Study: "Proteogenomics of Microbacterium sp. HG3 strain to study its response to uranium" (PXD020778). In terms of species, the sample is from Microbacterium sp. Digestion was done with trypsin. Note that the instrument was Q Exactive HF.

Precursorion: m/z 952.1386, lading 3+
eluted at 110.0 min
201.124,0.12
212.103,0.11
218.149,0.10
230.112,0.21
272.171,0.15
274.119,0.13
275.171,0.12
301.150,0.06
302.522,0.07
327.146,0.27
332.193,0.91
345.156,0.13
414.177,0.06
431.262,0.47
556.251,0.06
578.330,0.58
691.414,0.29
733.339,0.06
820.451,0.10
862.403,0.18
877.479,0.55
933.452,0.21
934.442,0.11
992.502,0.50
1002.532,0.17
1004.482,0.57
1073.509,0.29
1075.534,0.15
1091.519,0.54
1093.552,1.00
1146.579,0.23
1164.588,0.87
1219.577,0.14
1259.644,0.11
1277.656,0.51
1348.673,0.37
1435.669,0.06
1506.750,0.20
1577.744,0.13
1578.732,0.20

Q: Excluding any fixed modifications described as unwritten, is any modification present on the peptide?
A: None to report.

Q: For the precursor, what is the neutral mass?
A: With 1.00728 as the proton mass, (m/z − 1.00728) × 3 = 2853.394 Da.

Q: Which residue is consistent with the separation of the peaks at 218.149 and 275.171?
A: It works out to 57.022, which fits glycine (G) (residue mass 57.021).

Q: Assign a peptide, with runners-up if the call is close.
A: SIFDRNEAASWASAALATDGEIFVGGAK
Reliability: almost certain

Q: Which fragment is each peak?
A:
201.124 → b2
212.103 → AAS-H2O internal
218.149 → y2
230.112 → AAS internal
274.119 → SW internal
275.171 → y3
301.150 → ASAA internal
327.146 → ASW-H2O internal
332.193 → y4
345.156 → ASW internal
431.262 → y5
578.330 → y6
691.414 → y7
820.451 → y8
862.403 → b7
877.479 → y9
933.452 → b8
992.502 → y10
1004.482 → b9
1073.509 → b10-H2O
1075.534 → y11-H2O
1091.519 → b10
1093.552 → y11
1146.579 → y12-H2O
1164.588 → y12
1435.669 → b13
1577.744 → b15

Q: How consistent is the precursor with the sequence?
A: The calculated value is m/z 952.1384, and the resulting error is +0.2 ppm.

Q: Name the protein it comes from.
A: UDP-N-acetylglucosamine 1-carboxyvinyltransferase (murA, A0ACD4B1I0, Microbacterium maritypicum), residues 251 to 278.